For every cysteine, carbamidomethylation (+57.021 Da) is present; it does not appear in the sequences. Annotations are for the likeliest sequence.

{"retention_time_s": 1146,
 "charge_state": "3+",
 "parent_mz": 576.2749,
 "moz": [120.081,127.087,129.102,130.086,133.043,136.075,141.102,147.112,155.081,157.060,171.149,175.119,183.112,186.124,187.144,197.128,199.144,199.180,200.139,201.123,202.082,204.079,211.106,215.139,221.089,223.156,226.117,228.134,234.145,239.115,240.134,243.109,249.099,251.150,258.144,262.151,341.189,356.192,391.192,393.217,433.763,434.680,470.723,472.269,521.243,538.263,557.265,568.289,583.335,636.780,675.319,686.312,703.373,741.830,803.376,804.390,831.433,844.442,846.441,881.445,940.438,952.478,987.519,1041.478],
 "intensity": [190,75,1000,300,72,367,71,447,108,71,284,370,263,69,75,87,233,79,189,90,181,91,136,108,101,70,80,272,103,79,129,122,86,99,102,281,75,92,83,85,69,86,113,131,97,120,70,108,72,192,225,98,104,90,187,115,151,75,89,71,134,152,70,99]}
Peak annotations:
mz,ion
120.081,imm(F)
133.043,imm(C(cam))
175.119,y1
200.139,a2
211.106,b2-NH3
228.134,b2
262.151,y2
356.192,b3
391.192,y3
470.723,y7++
521.243,y8++
538.263,y4
636.780,y10++
675.319,y5
686.312,y11++
741.830,y12-NH3++
803.376,y6
940.438,y7
1041.478,y8
Best match: LNQVCATHQHFESR - 99%
Mods: only the fixed ones | Molecular formula: C72H111N25O23S | Calculated monoisotopic mass: 1725.8005 Da | Error: +1.4 ppm | Cleavages seen: 11 of 13 | Protein: Unconventional myosin-Ib (MYO1B, O43795) | Position in protein: 479-492 | Neutral mass: 1725.803 Da

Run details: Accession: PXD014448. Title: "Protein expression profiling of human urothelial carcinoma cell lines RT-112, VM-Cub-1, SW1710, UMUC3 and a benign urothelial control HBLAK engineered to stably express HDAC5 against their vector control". Sample from Homo sapiens. Recorded for this sample: strain: UM-UC-3; material: cultured cells; genotype: empty vector control; health: urothelial carcinoma; medium: DMEM GlutaMAX with 10% fetal calf serum. Digested with trypsin. Instrument used: Q Exactive. Fragmentation used: HCD.